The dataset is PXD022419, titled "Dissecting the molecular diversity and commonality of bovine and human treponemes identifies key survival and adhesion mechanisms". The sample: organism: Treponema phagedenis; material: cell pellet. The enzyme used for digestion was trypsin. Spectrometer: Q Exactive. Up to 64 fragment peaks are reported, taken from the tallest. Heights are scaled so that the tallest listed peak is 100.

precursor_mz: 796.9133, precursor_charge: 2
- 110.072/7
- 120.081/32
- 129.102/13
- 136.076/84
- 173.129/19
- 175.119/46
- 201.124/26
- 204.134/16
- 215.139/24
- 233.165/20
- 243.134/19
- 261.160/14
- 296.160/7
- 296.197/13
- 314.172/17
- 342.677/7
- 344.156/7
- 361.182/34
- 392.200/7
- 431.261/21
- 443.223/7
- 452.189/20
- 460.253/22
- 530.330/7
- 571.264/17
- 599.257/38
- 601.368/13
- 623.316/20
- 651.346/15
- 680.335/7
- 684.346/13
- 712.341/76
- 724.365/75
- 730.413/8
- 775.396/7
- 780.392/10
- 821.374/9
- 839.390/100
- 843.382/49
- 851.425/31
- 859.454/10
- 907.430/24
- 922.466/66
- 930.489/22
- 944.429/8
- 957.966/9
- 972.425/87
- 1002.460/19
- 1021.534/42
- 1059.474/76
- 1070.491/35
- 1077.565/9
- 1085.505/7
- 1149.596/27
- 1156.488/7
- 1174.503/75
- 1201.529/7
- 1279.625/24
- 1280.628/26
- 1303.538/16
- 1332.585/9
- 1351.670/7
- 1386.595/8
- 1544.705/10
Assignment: ISLSDFAEEAVNIGK
Est. probability: 90%
Not ruled out: none
Precursor mass error: +1.7 ppm
Bond coverage: 10 of 14
Protein: Uncharacterized protein (FUT82_02760, A0AAE6IRK2)
Position in protein: 106-120
Stretches of unproven order: I1-S2, S4-D5, N12-I13, G14-K15
Identified fragments: 204.134 is y2 | 431.261 is y4 | 530.330 is y5 | 601.368 is y6 | 730.413 is y7 | 859.454 is y8 | 930.489 is y9 | 1077.565 is y10 | 1279.625 is y12 | 201.124 is b2 | 129.102 is y1-H2O | 296.197 is b3-H2O | 173.129 is a2 | 120.081 is immonium F | 1280.628 is y12 13C
Likely co-fragmented peptide: AGAHDFIMELEDGYDTYVGER, charge 3, m/z 796.69; its peaks: 175.119 is y1 | 361.182 is y3 | 452.189 is b5 | 460.253 is y4 | 599.257 is b6 | 623.316 is y5 | 712.341 is b7 | 724.365 is y6 | 839.390 is y7 | 843.382 is b8 | 972.425 is b9 | 1002.460 is y8 | 1059.474 is y9 | 1085.505 is b10 | 1174.503 is y10 | 1303.538 is y11 | 1386.595 is b13